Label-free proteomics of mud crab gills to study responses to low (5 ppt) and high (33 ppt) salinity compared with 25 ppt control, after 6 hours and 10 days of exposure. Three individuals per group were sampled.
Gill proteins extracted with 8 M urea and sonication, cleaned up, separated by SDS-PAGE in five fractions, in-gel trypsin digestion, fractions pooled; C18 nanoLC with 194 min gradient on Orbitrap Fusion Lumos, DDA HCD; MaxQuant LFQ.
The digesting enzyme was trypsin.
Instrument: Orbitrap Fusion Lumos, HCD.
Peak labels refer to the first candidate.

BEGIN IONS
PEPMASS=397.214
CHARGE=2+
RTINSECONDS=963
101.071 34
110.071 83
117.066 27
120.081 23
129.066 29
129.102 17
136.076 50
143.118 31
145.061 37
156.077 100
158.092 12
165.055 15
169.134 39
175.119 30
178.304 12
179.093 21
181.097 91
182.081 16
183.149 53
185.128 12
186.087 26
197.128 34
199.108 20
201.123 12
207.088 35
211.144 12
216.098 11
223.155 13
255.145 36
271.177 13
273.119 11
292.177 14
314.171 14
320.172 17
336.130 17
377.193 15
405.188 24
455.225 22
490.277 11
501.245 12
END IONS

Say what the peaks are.
101.071 -> a(2) | 110.071 -> immonium H | 129.066 -> b(2) | 156.077 -> y(1) | 255.145 -> y(2) | 314.171 -> IAE internal | 455.225 -> y(4)

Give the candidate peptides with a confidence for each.
GAPIAEVH, 98%

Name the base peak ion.
You are looking at y(1) at m/z 156.077, which corresponds to the last residue (H), charge 1+.

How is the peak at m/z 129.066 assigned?
For m/z 129.066, the assignment is b(2): the first 2 residues (GA), charge 1+.

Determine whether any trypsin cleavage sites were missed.
It has none.